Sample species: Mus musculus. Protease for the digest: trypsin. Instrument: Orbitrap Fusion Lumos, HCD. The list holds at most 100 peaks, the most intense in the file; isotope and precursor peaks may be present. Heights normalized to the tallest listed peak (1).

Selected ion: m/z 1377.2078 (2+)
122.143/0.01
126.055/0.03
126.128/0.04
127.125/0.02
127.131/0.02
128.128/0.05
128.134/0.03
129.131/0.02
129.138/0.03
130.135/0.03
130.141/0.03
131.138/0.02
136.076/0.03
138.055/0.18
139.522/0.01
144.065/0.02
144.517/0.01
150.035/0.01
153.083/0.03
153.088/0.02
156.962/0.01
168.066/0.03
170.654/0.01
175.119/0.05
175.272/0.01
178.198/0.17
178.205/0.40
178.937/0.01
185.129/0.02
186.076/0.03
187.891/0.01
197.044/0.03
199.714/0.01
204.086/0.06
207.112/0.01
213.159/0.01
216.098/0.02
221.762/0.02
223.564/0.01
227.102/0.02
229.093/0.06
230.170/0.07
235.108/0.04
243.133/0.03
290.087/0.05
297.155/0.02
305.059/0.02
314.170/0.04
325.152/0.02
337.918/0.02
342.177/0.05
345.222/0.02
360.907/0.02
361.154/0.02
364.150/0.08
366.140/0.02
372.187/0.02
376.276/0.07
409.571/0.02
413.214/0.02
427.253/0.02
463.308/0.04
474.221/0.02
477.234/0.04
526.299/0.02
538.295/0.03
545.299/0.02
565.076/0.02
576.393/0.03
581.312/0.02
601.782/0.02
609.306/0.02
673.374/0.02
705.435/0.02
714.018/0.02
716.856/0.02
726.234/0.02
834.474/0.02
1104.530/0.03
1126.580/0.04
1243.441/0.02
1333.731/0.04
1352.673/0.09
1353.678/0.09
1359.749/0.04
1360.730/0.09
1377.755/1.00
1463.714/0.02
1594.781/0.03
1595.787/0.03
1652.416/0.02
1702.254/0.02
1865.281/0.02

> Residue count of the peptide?
Its length is 22 residues.

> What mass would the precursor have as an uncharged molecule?
Taking the proton mass 1.00728 off the m/z and then multiplying by 2 gives 2752.401 Da.

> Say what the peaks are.
376.28 y1 +K(tmt), 463.31 y2 +S, 576.39 y3 +I, 705.44 y4 +E, 834.47 y5 +E, 1126.58 y7 +YE, 1352.67 y9 +PE, 1594.78 y11 +NQ, 235.11 b2 +YA, 364.15 b3 +E, 477.23 b4 +L, 1463.71 y10-NH3, 207.11 a2, 136.08 imm(Y), 230.17 intact tag, 126.13 reporter, 127.13 reporter, 127.13 reporter, 128.13 reporter, 128.13 reporter, 129.13 reporter, 129.14 reporter, 130.14 reporter, 130.14 reporter, 131.14 reporter, 1353.68 y9 M+1, 1595.79 y11 M+1

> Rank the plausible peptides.
YAELLVSQGVVNQPEYEEEISK(tmt)
Reliability: 0.99

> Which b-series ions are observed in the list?
b2, b3 and b4.

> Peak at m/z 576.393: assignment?
The ion y3 accounts for m/z 576.393: the last 3 residues (ISK), charge 1+.

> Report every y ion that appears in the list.
y1, y2, y3, y4, y5, y7, y9 and y11.